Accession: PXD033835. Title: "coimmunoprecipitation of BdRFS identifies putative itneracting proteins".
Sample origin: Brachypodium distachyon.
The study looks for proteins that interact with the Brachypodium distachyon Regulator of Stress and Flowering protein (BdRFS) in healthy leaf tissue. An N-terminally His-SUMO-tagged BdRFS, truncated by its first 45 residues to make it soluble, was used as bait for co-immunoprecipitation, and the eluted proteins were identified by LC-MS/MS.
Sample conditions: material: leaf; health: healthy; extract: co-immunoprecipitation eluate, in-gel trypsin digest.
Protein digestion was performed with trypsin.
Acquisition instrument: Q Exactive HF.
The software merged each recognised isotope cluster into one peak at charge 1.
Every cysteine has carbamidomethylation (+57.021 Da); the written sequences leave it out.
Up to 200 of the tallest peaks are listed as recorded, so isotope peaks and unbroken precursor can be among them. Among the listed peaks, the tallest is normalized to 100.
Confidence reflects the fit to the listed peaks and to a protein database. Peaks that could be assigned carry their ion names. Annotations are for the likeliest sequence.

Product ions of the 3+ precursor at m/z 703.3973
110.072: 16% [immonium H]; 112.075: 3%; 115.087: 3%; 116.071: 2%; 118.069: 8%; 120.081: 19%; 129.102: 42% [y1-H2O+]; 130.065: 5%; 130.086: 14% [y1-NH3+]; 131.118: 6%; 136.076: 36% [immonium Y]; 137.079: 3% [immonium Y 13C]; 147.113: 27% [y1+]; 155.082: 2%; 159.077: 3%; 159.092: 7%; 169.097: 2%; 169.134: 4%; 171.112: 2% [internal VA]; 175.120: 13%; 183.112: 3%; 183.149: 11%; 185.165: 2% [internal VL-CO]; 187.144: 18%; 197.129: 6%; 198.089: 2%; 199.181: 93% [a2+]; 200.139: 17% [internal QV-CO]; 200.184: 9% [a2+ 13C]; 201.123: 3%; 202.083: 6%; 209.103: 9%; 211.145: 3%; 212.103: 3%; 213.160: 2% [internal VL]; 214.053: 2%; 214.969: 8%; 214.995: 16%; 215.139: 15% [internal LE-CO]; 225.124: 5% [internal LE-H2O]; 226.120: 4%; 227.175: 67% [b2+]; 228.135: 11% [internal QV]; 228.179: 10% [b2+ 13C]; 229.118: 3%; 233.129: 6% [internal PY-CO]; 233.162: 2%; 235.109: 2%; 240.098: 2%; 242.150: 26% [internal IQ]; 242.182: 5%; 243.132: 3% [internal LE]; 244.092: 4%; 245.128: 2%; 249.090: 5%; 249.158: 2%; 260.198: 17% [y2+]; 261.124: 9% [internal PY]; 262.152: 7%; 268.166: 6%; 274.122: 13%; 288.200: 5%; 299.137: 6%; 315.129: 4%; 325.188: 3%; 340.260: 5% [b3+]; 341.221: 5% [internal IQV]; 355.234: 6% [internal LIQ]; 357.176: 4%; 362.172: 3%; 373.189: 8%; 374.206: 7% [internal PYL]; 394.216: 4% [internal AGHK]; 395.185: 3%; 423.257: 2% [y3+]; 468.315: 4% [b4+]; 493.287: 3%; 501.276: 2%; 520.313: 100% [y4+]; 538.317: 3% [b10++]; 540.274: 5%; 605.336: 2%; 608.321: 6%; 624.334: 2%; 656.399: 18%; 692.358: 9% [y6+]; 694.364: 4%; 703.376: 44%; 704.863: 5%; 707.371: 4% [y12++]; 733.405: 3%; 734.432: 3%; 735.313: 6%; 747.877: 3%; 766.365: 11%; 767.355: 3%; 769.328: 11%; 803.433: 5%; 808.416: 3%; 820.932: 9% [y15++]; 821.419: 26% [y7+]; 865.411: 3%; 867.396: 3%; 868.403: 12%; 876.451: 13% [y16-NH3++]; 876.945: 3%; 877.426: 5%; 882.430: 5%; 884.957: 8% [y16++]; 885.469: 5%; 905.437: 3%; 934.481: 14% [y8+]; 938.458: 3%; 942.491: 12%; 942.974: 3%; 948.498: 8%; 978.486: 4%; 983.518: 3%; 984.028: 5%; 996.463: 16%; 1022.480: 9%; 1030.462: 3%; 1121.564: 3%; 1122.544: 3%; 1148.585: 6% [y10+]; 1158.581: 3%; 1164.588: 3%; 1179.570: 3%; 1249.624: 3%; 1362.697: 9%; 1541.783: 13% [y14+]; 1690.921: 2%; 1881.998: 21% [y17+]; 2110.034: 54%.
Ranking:
#1 LLIQVAGHKDVLEGDPYLK (prob. 0.50)
#2 LLLQVAGHKDVLEGDPYLK (prob. 0.50)
Precursor neutral mass: 2107.170 Da